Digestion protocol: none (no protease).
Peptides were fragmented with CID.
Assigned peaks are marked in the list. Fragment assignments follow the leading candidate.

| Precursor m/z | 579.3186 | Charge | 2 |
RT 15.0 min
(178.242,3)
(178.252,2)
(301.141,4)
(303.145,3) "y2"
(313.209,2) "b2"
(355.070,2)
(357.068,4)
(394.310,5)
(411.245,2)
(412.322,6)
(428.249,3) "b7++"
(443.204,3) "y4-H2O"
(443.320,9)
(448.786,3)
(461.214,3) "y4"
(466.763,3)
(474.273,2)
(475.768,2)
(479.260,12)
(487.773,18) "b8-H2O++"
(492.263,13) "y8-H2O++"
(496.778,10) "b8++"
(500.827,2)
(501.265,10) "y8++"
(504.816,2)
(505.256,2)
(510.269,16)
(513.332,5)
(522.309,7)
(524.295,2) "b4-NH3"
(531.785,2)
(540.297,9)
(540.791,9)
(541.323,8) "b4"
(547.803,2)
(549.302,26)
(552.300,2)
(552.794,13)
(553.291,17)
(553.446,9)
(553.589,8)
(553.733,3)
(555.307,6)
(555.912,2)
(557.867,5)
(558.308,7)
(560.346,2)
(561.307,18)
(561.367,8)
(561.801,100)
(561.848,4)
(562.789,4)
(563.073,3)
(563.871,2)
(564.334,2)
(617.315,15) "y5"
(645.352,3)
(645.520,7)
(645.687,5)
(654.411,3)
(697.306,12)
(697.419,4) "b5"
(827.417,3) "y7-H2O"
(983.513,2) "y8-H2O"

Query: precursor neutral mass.
1156.623 Da, obtained as 2 × (m/z − 1.00728).

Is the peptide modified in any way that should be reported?
No, none to report.

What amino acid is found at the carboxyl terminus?
Phenylalanine (F).

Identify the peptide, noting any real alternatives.
RRLDRSAHF
P(correct): 99%
Runners-up: n/a

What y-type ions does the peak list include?
y2, y4, y5 and y8.

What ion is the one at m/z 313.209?
Identity of m/z 313.209: b2 - the first 2 residues (RR), charge 1+.

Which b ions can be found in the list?
b2, b4, b5, b7 and b8.